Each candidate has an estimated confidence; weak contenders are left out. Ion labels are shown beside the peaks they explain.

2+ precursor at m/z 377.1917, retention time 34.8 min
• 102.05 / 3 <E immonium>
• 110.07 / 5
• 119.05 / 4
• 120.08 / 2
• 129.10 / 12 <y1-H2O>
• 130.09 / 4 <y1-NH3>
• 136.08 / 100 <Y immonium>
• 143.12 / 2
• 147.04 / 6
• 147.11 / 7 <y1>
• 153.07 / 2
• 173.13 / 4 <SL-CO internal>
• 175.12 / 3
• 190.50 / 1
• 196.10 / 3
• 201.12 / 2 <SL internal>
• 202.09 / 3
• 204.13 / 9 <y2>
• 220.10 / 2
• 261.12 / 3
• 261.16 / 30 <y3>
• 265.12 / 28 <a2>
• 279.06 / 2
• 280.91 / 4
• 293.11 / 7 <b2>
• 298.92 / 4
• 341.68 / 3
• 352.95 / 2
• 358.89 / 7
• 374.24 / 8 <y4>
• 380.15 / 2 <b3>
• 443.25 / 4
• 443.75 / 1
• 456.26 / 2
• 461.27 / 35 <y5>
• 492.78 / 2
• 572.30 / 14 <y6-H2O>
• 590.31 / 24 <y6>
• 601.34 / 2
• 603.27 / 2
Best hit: YESLGGK, 99%
Elemental formula: C33H52N8O12; Monoisotopic mass: 752.3705 Da; Precursor error: -2.2 ppm; Explained intensity: 80%; Backbone bonds with an ion: 6 of 6; Species: Saccharomyces cerevisiae; Neutral mass: 752.369 Da; Order not fixed by the main ion series: none

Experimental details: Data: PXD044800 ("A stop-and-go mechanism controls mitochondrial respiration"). The sample originates from Saccharomyces cerevisiae. Sample details: material: mitochondria. The sample was digested using trypsin. Spectra from Orbitrap Exploris 480.